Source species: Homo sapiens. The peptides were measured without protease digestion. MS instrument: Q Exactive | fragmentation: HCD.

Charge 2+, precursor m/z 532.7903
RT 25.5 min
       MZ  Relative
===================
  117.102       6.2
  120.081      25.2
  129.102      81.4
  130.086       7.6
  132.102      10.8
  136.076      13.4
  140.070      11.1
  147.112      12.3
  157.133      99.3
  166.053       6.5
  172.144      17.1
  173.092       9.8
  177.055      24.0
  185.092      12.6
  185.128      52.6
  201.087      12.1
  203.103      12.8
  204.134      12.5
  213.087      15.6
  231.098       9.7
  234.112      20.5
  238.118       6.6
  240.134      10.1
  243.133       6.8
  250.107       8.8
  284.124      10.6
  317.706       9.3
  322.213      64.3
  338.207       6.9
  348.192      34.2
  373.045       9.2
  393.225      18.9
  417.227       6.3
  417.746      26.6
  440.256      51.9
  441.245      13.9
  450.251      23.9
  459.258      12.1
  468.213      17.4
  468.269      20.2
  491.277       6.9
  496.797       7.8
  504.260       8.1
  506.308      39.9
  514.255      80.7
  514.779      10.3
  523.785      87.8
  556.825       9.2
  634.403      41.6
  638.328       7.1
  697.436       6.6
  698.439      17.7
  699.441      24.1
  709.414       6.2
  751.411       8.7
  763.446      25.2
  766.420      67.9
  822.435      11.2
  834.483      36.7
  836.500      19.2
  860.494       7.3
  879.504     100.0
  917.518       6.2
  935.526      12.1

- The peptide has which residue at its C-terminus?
  F = phenylalanine.

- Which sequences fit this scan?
  ETAEKLARF
Probability: 99%
Competing matches: none found

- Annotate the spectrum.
  393.23	y3
506.31	y4
634.40	y5
317.71	y5²⁺
763.45	y6
834.48	y7
417.75	y7²⁺
935.53	y8
468.27	y8²⁺
231.10	b2
450.25	b8²⁺
917.52	y8-H2O
213.09	b2-H2O
284.12	b3-H2O
441.25	b8-H2O²⁺
203.10	a2
523.79	prec-H2O²⁺
120.08	imm. F

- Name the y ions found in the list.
  y3, y4, y5, y6, y7 and y8.

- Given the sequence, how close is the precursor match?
  From the calculated m/z, 532.7904, an error of -0.2 ppm follows.

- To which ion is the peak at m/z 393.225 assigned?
  The m/z 393.225 peak is y3, meaning the last 3 residues (ARF), charge 1+.

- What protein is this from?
  SURP and G-patch domain-containing protein 2 (SUGP2, Q8IX01), residues 786 to 794.